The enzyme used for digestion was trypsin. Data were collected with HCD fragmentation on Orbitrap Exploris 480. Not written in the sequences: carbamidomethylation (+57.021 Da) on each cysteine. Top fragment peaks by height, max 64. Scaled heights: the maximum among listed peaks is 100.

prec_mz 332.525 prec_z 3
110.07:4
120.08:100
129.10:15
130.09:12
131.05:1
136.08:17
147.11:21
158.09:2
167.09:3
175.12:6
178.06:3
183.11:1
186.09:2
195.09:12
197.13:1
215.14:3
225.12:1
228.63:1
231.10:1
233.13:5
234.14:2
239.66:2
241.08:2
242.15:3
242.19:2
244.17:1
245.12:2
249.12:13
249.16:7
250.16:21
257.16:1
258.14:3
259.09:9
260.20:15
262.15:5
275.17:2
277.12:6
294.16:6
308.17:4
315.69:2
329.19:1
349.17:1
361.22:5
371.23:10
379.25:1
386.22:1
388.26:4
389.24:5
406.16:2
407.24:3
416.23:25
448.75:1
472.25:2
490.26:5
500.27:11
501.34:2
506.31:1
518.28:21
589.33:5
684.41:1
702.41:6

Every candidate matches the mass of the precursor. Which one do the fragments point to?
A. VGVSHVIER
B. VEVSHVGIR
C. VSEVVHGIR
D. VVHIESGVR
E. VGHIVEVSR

E, peptide VGHIVEVSR. Count of matched b and y ions: 2 for A, 2 for B, 2 for C, 2 for D and 10 for E.

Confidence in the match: high
Fragment matches:
110.07	imm(H)
129.10	a2
158.09	y1-NH3
175.12	y1
245.12	y2-NH3
262.15	y2
294.16	b3
361.22	y3
379.25	a4
407.24	b4
448.75	y8^2
472.25	y4-H2O
490.26	y4
506.31	b5
589.33	y5
684.41	y6-H2O
702.41	y6